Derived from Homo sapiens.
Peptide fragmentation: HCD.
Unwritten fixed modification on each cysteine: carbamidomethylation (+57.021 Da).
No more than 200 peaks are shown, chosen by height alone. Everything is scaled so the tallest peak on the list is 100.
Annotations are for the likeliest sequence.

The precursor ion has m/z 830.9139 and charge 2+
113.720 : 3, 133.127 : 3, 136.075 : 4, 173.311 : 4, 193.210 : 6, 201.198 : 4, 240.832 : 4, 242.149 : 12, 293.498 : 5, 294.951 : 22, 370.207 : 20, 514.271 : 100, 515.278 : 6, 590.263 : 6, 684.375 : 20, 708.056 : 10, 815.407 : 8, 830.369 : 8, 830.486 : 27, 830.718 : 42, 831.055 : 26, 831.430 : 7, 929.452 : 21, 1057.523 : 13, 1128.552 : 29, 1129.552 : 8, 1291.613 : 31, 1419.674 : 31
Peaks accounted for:
y4	514.271
y6 +GL	684.375
y7 +M	815.407
y8 +N	929.452
y9 +Q	1057.523
y10 +A	1128.552
y11 +Y	1291.613
y12 +Q	1419.674
b2 +IQ	242.149
b3 +Q	370.207
Imm-Y	136.075
y4 isotope	515.278
y10 isotope	1129.552
Sequence: IQQYAQNMGLPQNR
Confidence: 99%
Mods: none | Formula: C70H113N23O22S | Calculated monoisotopic mass: 1659.8151 Da | Precursor mass error: -1.1 ppm | Bonds covered: 8 of 13 | Protein's organism: Homo sapiens | Order not fixed by the main ion series: I1-Q2, G9-L10, P11-R14